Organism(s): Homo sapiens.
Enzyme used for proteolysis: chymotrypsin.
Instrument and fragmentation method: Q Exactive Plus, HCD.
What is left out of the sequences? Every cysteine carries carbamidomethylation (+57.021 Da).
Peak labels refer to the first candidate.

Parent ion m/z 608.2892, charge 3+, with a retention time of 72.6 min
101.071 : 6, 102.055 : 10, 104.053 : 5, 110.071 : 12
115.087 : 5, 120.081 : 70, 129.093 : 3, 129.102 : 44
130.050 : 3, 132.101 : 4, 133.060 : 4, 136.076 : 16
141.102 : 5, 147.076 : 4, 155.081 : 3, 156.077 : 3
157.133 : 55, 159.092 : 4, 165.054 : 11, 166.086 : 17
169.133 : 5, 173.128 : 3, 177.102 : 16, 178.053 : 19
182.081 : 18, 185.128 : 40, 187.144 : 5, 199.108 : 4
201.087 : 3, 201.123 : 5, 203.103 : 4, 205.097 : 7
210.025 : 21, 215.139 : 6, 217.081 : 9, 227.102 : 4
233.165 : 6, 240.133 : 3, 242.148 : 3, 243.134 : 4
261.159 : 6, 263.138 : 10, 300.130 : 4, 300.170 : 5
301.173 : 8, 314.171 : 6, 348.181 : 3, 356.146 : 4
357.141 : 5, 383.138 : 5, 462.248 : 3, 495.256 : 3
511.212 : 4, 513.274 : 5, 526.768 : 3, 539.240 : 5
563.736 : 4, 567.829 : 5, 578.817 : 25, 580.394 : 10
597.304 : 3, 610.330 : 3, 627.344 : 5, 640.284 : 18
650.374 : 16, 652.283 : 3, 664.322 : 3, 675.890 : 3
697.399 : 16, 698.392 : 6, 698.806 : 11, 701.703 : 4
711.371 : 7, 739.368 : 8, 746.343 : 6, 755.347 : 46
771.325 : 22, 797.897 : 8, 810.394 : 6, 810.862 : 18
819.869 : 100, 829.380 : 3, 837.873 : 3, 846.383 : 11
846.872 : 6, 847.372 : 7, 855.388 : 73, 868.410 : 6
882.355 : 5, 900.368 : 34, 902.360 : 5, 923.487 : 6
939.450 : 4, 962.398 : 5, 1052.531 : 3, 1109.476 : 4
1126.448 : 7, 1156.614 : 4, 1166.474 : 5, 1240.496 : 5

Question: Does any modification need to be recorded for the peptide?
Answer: None.

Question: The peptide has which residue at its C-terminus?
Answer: Phenylalanine, i.e. F.

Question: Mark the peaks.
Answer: y1 166.086 | y3 383.138 | y4 539.240 | y5 640.284 | y6 771.325 | y7 900.368 | y9 1126.448 | y9^2 563.736 | y10 1240.496 | y11^2 698.806 | y12^2 755.347 | y13^2 819.869 | y14^2 855.388 | b2 185.128 | b3 314.171 | b6 697.399 | b8 923.487 | b8^2 462.248 | b9 1052.531 | b9^2 526.768 | b14^2 829.380 | y2-H2O 205.097 | y7-H2O 882.355 | y12-H2O^2 746.343 | y13-H2O^2 810.862 | y14-H2O^2 846.383 | y14-NH3^2 846.872 | a2 157.133 | internal PE-CO 199.108 | internal AE 201.087 | internal EL-CO 215.139 | internal PE 227.102 | internal EL 243.134 | internal PEE 356.146 | internal ELRN 513.274 | immonium E 102.055 | immonium M 104.053 | immonium F 120.081 | y14-NH3^2 isotope 847.372

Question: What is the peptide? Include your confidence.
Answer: LAELRNPEEMTRCGF
Chance of being right: 99%
Other contenders: nothing close

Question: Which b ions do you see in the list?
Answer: b2, b3, b6, b8, b9 and b14.